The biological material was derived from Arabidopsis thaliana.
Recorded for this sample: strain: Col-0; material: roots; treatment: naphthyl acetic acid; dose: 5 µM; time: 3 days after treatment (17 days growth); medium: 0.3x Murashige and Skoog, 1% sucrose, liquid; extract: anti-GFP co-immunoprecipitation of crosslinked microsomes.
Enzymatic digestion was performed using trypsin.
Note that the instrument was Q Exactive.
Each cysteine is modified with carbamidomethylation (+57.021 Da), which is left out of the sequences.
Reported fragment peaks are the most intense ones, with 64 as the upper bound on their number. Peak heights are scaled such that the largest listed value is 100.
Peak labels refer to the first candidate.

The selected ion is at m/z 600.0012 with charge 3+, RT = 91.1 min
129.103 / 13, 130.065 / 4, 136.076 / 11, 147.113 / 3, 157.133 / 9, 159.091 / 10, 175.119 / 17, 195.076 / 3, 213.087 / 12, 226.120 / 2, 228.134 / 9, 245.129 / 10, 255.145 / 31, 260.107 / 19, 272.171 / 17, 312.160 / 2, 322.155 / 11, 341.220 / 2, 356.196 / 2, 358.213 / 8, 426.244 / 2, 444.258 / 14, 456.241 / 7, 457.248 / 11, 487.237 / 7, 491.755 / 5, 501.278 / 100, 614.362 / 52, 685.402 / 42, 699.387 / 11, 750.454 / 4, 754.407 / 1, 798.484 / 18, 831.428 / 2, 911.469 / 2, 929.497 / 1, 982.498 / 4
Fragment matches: 175.119 y1+, 228.134 int LN, 255.145 y2-NH3+, 260.107 b2+, 272.171 y2+, 341.220 int LNL, 356.196 y3-NH3+, 426.244 y4-H2O+, 444.258 y4+, 487.237 b4+, 501.278 y5+, 614.362 y6+, 685.402 y7+, 699.387 b6+, 798.484 y8+, 911.469 b8-H2O+, 982.498 b9-H2O+
Peptide candidates: {"MQLNLVETALALGATPR": "high"}
PTMs: none
Chemical formula: C78H136N22O24S
Protein: Protein ALUMINUM SENSITIVE 3 (ALS3, Q9ZUT3)
Taxon: Arabidopsis thaliana
Measured neutral mass: 1796.982 Da